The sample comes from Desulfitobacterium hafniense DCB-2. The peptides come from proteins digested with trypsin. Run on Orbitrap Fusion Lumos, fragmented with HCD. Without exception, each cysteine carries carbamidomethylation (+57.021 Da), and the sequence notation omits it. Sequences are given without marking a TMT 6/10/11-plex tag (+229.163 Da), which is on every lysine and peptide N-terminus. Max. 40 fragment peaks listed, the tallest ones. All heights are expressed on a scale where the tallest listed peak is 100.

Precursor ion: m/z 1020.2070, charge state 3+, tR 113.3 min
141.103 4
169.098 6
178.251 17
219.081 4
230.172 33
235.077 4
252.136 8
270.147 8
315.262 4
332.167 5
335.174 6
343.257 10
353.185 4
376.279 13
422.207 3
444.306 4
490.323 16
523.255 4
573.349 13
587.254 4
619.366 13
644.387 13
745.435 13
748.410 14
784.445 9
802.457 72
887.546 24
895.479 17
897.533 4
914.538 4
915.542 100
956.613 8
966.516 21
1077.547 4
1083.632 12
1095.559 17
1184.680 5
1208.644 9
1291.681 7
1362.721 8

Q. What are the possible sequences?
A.
1) ITEATGIPATTSM[Oxidation]LAM[Oxidation]LEAFEENK: 99%

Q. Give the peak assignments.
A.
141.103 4 PA-CO internal
169.098 6 PA internal
178.251 17 ?
219.081 4 AM[Oxidation] internal
230.172 33 cleaved tag
235.077 4 SM[Oxidation] internal
252.136 8 PAT-H2O internal
270.147 8 PAT internal
315.262 4 a1
332.167 5 M[Oxidation]LA internal
335.174 6 ?
343.257 10 b1
353.185 4 ?
376.279 13 y1
422.207 3 ?
444.306 4 b2
490.323 16 y2
523.255 4 ?
573.349 13 b3
587.254 4 ?
619.366 13 y3
644.387 13 b4
745.435 13 b5
748.410 14 y4
784.445 9 b6-H2O
802.457 72 b6
887.546 24 a7
895.479 17 y5
897.533 4 b7-H2O
914.538 4 ?
915.542 100 b7
956.613 8 ?
966.516 21 y6
1077.547 4 y7-H2O
1083.632 12 b9
1095.559 17 y7
1184.680 5 b10
1208.644 9 y8
1291.681 7 y9-CH4SO
1362.721 8 y10-CH4SO

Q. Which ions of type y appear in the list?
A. y1, y2, y3, y4, y5, y6, y7 and y8.